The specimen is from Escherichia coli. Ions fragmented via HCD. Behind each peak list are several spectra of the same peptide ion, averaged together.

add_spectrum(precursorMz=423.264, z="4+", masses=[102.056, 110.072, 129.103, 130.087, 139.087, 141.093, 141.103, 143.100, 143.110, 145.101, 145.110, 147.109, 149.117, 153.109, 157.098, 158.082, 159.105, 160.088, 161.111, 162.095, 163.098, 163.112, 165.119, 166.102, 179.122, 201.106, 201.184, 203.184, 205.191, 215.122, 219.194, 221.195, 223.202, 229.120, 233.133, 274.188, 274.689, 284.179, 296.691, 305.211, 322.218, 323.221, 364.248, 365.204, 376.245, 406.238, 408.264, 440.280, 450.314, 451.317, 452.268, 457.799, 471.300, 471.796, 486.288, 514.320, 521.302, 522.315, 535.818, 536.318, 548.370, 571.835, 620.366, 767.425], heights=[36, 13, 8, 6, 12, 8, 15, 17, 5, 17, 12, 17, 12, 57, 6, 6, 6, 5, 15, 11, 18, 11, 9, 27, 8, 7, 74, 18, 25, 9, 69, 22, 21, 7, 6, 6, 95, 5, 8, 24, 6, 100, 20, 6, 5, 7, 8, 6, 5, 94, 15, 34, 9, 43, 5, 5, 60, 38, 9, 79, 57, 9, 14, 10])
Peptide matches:
- [iTRAQ8plex]-VASPAIVEAK[iTRAQ8plex]P	60%
Marked peaks:
274.689 y_2²⁺
548.370 y_2
471.796 y_6-H2O²⁺
102.056 imm. E
305.211 cleaved tag